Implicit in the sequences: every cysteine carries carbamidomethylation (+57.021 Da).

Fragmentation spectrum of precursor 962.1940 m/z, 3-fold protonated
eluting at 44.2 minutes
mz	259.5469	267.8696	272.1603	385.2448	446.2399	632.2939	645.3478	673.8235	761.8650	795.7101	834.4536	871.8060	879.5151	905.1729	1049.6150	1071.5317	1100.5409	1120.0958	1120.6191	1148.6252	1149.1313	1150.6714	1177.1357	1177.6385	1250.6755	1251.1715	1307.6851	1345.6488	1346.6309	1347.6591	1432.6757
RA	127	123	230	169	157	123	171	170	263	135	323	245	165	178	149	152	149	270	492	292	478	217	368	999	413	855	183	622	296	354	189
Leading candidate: TAVLFGGPSPEHDISILTGLQAAHALLR
Match confidence: probable
Modifications: none
Molecular formula: C130H210N36O38
Monoisotopic mass: 2883.5607 Da
Matched intensity: 51%
Cleavages seen: 7 of 27
Precursor neutral mass: 2883.560 Da
Peptide ends: one end was not made by the enzyme
Fragment matches: 272.1603 [b3+]; 385.2448 [b4+]; 871.8060 [y25+++]; 879.5151 [y8+]; 1049.6150 [y10+]; 1148.6252 [y22++]; 1149.1313 [y22++ 13C]; 1150.6714 [y11+]; 1177.1357 [y23++]; 1177.6385 [y23++ 13C]; 1250.6755 [y24++]; 1251.1715 [y24++ 13C]

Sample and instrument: This one is from Ferrimicrobium acidiphilum DSM 19497. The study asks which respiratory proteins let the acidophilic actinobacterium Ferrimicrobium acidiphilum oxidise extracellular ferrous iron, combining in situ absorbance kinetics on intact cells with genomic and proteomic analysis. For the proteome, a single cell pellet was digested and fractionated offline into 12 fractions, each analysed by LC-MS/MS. Experimental condition: strain: DSM 19497; material: cells. Protease: trypsin. Tandem mass spectra were obtained on Orbitrap Fusion by means of HCD fragmentation.